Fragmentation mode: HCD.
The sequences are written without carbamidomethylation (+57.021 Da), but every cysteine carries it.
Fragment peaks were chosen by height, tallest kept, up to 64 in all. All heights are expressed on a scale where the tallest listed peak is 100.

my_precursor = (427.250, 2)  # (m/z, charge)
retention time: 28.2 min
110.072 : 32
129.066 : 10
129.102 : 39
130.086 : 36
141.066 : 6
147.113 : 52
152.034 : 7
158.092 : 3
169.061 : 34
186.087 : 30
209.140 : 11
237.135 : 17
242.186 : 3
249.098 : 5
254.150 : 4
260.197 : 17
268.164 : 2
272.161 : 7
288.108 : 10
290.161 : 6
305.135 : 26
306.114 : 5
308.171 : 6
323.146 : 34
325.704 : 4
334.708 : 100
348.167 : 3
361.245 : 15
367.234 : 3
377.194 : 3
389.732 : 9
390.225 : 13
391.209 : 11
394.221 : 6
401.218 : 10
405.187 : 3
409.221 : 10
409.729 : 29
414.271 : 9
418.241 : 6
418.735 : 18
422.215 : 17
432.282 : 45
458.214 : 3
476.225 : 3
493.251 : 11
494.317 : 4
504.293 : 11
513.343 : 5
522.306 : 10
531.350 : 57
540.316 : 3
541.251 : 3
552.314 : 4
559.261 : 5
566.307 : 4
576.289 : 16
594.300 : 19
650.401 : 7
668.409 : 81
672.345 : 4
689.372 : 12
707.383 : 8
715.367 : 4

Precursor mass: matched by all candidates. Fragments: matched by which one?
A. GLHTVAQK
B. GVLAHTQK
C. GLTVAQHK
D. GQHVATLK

Answer: D, GQHVATLK.

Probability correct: 99%
Labelled peaks: 147.113 y1; 260.197 y2; 361.245 y3; 432.282 y4; 531.350 y5; 668.409 y6; 334.708 y6²⁺; 186.087 b2; 323.146 b3; 422.215 b4; 493.251 b5; 594.300 b6; 707.383 b7; 129.102 y1-H2O; 130.086 y1-NH3; 242.186 y2-H2O; 414.271 y4-H2O; 513.343 y5-H2O; 650.401 y6-H2O; 325.704 y6-H2O²⁺; 389.732 y7-H2O²⁺; 390.225 y7-NH3²⁺; 169.061 b2-NH3; 305.135 b3-H2O; 405.187 b4-NH3; 476.225 b5-NH3; 576.289 b6-H2O; 689.372 b7-H2O; 158.092 a2; 394.221 a4; 566.307 a6; 418.241 prec-H2O²⁺; 418.735 prec-NH3²⁺; 209.140 internal-HV-CO; 237.135 internal-HV; 254.150 internal-VAT-H2O; 272.161 internal-VAT; 308.171 internal-HVA; 409.221 internal-HVAT; 110.072 immonium H